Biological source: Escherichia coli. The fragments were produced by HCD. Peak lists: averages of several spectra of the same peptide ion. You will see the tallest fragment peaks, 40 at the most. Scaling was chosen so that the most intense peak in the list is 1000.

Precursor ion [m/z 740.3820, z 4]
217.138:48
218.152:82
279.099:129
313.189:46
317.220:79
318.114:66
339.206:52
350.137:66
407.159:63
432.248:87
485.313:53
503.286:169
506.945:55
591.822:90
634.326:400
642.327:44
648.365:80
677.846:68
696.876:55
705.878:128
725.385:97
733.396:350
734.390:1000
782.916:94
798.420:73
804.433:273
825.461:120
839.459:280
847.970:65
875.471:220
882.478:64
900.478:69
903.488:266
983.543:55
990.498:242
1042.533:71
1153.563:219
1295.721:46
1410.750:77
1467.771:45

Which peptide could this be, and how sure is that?
  LAQEKRPDLMIDGPLQYDAAVMADVAK [99%]

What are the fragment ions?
{"b13++": 734.39, "y6": 634.33, "y7": 733.40, "b15++": 839.46, "y8": 804.43, "b16++": 903.49, "y10": 990.50, "y9": 875.47, "y11": 1153.56, "y5": 503.29, "internal YD": 279.10, "b12++": 705.88, "b13-H2O++": 725.39, "b14++": 782.92, "b10++": 591.82, "y4": 432.25, "y2": 218.15, "b11++": 648.37, "y3": 317.22, "b12": 1410.75, "b18++": 1042.53, "internal MAD": 318.11, "internal YDA": 350.14, "internal QYD": 407.16, "b12-H2O++": 696.88, "internal PLQ": 339.21, "b11": 1295.72, "b3": 313.19, "b13": 1467.77}

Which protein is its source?
Phosphate acetyltransferase (pta, P0A9M8), residues 611 to 637.